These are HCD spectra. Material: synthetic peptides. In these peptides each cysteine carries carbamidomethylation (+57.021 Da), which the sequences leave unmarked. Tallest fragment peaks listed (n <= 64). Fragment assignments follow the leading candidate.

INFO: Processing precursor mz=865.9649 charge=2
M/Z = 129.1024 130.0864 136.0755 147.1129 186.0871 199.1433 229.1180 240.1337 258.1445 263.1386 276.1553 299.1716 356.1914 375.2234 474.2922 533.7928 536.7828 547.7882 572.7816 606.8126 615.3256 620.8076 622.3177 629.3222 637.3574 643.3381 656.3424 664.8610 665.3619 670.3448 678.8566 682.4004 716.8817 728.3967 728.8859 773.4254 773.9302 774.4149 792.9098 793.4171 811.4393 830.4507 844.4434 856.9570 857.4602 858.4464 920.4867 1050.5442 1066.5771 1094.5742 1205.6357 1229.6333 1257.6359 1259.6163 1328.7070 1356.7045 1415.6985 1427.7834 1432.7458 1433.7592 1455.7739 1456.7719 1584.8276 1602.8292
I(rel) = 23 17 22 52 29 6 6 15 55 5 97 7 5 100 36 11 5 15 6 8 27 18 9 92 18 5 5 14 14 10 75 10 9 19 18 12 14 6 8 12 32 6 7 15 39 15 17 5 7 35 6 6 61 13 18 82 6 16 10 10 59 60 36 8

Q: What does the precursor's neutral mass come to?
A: By the relation M = (m/z − 1.00728) × 2, M is 1729.915 Da.

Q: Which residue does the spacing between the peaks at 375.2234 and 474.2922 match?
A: That is a gap of 99.0688, so it matches valine (V) (residue mass 99.0684).

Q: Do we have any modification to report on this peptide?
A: Negative.

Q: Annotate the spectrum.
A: y1-H2O (129.10) | y1-NH3 (130.09) | immonium Y (136.08) | y1 (147.11) | b2 (186.09) | int. VV (199.14) | int. VE (229.12) | y2-H2O (258.14) | int. YV (263.14) | y2 (276.16) | b3 (299.17) | b4 (356.19) | y3 (375.22) | y4 (474.29) | b10++ (547.79) | b11-NH3++ (620.81) | b11++ (629.32) | y5 (637.36) | b12-NH3++ (670.34) | b12++ (678.86) | b7 (682.40) | y12++ (716.88) | b13++ (728.40) | y13++ (773.43) | y13++ M+1 (773.93) | b14++ (792.91) | b14++ M+1 (793.42) | b8 (811.44) | y14++ (830.45) | p-H2O++ (856.96) | y7 (920.49) | a10 (1066.58) | b10 (1094.57) | y9 (1205.64) | b11 (1257.64) | a12 (1328.71) | b12 (1356.70) | a13 (1427.78) | y12 (1432.75) | y12 M+1 (1433.76) | b13 (1455.77) | b13 M+1 (1456.77) | b14 (1584.83)

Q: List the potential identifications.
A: ANIGGLREPWYVVEK - 99%

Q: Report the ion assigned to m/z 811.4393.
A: That's b8 at m/z 811.4393, in other words the first 8 residues (ANIGGLRE), charge 1+.

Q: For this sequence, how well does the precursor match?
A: The m/z calculates to 865.9649, so the error is +0.1 ppm.

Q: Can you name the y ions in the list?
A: y1, y2, y3, y4, y5, y7, y9, y12, y13 and y14.